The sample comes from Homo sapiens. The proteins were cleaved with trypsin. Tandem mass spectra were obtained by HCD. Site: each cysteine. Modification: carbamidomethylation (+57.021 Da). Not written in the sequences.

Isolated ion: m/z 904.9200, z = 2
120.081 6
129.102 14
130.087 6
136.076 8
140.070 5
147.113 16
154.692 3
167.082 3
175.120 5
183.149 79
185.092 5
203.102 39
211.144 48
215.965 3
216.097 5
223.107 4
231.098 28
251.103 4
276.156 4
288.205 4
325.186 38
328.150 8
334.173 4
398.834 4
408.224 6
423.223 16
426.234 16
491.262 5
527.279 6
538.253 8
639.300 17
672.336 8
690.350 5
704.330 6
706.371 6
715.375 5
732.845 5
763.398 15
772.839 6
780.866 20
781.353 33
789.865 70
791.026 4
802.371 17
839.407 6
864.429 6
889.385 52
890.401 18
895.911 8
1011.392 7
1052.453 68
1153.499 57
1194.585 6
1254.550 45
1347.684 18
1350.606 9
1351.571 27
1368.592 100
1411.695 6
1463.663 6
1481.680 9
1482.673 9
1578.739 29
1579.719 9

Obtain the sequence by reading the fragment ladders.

The precursor at m/z 904.9200, charge 2+, has a neutral mass of 1807.825 Da.

The y series is read from the C-terminus and starts from water plus a proton (19.018):
y1 147.113: +128.095 = K
y2 276.156: +129.043 = maybe E
y3 423.223: +147.067 = F
y4 538.253: +115.030 = D
y5 639.300: +101.047 = T
y6 802.371: +163.071 = Y
y7 889.385: +87.014 = S
y8 1052.453: +163.068 = Y
y9 1153.499: +101.046 = T
y10 1254.550: +101.051 = T
y11 1368.592: +114.042 = N
y12 1481.680: +113.088 = L/I
y13 1578.739: +97.059 = P
MH+ minus the last y ion: 230.09 = possibly E + T, or M + V (order not shown)

b series, reading in from the N-terminus, initial value a proton (1.007):
b2 231.098: +230.091 = possibly E + T, or M + V (order not shown)
b3 328.150: +97.052 = P

Combined: <230.091>PLNTTYSYTDF<129.043>K. These steps give only the mass of each gap. Leu and Ile weigh the same, so both are written L.

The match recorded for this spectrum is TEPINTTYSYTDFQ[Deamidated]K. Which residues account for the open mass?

The gap of 230.091 is TE, calculated 230.090.
The gap of 129.043 is Q[Deamidated], calculated 129.043.
The peptide's calculated mass is 1807.815 Da.

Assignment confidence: confident
Marked peaks: imm(F) 120.081, y1-H2O 129.102, y1-NH3 130.087, imm(Y) 136.076, y1 147.113, int. PI-CO 183.149, a2 203.102, int. PI 211.144, int. NT 216.097, int. YS-CO 223.107, b2 231.098, int. YS 251.103, y2 276.156, int. PIN 325.186, b3 328.150, y3 423.223, int. PINT 426.234, int. PINTT 527.279, y4 538.253, y5 639.300, int. PINTTY 690.350, y13-H2O(2+) 780.866, y13-NH3(2+) 781.353, y13(2+) 789.865, y6 802.371, y7 889.385, prec-H2O(2+) 895.911, y8 1052.453, y9 1153.499, y10 1254.550, y11-H2O 1350.606, y11-NH3 1351.571, y11 1368.592, y12-H2O 1463.663, y12 1481.680, y12 isotope 1482.673, y13 1578.739